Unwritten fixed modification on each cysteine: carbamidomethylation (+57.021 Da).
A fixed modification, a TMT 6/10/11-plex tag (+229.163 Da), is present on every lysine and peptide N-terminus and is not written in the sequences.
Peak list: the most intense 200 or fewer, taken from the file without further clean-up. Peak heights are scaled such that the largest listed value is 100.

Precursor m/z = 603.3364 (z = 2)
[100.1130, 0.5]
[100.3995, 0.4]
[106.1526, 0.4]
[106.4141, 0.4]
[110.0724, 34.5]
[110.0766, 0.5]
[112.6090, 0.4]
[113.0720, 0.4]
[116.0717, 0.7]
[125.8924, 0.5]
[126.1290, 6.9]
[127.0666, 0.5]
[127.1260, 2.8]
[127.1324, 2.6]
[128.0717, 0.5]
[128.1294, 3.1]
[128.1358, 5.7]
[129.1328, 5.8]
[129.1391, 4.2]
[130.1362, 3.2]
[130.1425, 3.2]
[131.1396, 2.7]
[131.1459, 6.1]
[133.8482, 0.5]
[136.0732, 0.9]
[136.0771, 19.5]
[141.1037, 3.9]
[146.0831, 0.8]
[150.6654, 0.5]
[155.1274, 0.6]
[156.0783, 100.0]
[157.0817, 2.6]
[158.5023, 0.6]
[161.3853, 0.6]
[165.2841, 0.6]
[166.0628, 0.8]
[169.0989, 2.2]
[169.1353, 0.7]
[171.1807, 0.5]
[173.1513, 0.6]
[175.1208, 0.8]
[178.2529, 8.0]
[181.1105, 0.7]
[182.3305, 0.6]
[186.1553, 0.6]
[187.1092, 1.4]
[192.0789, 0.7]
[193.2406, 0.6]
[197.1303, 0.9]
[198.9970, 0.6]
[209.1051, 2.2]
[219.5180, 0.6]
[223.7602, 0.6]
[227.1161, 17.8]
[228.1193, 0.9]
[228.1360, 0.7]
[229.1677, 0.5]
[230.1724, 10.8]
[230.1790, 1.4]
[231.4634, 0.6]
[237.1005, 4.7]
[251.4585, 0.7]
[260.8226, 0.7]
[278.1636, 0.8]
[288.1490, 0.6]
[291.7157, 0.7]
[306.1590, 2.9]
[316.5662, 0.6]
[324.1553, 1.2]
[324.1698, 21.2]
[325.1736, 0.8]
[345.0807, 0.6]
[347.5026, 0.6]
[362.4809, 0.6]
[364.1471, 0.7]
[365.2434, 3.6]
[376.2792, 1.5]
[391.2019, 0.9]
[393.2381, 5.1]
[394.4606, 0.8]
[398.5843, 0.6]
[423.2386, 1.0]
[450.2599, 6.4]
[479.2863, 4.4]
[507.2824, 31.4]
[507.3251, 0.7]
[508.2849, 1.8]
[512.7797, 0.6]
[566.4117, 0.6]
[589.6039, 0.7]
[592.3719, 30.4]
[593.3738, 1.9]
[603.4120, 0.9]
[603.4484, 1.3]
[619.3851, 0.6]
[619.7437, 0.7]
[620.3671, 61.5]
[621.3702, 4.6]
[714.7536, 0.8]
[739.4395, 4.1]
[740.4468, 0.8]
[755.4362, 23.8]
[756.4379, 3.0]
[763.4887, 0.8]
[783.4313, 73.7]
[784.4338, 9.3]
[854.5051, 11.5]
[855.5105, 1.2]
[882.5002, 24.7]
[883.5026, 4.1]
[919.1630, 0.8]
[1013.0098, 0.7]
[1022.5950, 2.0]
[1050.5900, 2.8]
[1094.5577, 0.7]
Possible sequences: {"YGGIYVPAH": "99%"}
Monoisotopic mass: 1204.6443 Da
Share of listed intensity explained: 91%
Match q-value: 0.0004
Stretches of unproven order: none
Marked peaks: 110.0724 imm. H | 126.1290 reporter | 127.1260 reporter | 127.1324 reporter | 128.1294 reporter | 128.1358 reporter | 129.1328 reporter | 129.1391 reporter | 130.1362 reporter | 130.1425 reporter | 131.1396 reporter | 131.1459 reporter | 136.0771 imm. Y | 141.1037 int(PA-CO) | 156.0783 y1 | 157.0817 y1 iso1 | 169.0989 int(PA) | 169.1353 int(VP-CO) | 197.1303 int(VP) | 209.1051 y2-H2O | 227.1161 y2 | 228.1193 y2 iso1 | 228.1360 int(GGI) | 230.1724 tag ion | 306.1590 y3-H2O | 324.1698 y3 | 325.1736 y3 iso1 | 365.2434 a1 | 391.2019 int(GGIY) | 393.2381 b1 | 423.2386 y4 | 450.2599 b2 | 479.2863 a3 | 507.2824 b3 | 508.2849 b3 iso1 | 592.3719 a4 | 593.3738 a4 iso1 | 620.3671 b4 | 621.3702 b4 iso1 | 755.4362 a5 | 756.4379 a5 iso1 | 783.4313 b5 | 784.4338 b5 iso1 | 854.5051 a6 | 855.5105 a6 iso1 | 882.5002 b6 | 883.5026 b6 iso1 | 1022.5950 a8 | 1050.5900 b8

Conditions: This sample is of Desulfitobacterium hafniense DCB-2 origin. Sample conditions: strain: DCB-2; material: cells; extract: OFF-Gel peptide fraction; fraction: 10. Proteins were cut into peptides with trypsin. MS/MS on Orbitrap Fusion Lumos, fragmentation by HCD.